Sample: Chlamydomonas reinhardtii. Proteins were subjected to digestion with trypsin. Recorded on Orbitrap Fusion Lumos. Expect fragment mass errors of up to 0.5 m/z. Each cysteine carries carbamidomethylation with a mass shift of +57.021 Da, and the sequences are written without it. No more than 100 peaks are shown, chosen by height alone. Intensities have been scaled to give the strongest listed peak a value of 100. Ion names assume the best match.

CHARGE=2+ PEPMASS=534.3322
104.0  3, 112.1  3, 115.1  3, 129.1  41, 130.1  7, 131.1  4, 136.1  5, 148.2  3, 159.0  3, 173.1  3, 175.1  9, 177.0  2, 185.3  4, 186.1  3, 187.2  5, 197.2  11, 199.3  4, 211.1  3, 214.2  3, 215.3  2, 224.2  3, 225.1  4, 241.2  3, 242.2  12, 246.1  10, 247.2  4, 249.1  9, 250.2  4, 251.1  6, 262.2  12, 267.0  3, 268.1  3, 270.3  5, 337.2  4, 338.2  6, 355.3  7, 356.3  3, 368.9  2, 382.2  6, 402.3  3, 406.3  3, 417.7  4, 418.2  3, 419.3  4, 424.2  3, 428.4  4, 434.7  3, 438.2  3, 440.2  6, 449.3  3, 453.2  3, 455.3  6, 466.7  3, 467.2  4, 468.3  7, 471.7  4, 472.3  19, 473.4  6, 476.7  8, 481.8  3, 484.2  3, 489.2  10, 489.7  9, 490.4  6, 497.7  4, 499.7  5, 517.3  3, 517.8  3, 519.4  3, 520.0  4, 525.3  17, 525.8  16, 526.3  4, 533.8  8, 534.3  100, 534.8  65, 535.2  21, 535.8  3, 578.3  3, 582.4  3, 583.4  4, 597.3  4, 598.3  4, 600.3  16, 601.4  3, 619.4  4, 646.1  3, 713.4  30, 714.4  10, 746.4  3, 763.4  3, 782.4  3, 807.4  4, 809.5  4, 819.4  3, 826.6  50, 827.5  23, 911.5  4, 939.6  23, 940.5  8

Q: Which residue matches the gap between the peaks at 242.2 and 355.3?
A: The match is leucine or isoleucine (L/I): gap 113.1, residue mass 113.1.

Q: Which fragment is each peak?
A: y1 = 175.1 | a2 = 214.2 | b2-H2O = 224.2 | b2-NH3 = 225.1 | b2 = 242.2 | y2 = 246.1 | b3-H2O = 337.2 | b3-NH3 = 338.2 | b3 = 355.3 | b4 = 468.3 | y4 = 472.3 | y4 isotope = 473.4 | p-H2O++ = 525.3 | b5-H2O = 578.3 | y5 = 600.3 | y5 isotope = 601.4 | y6 = 713.4 | y6 isotope = 714.4 | y7-NH3 = 809.5 | y7 = 826.6 | y7 isotope = 827.5 | y8 = 939.6 | y8 isotope = 940.5

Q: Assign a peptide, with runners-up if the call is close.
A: KLLIQPEAR
Posterior probability: 0.99
Also possible: n/a

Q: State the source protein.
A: Splicing factor 3B subunit 3 (CHLRE_08g372800v5, A0A2K3DHC5), residues 781 to 789.

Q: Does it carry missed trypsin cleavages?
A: 1 skipped, after K1.

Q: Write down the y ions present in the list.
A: y1, y2, y4, y5, y6, y7 and y8.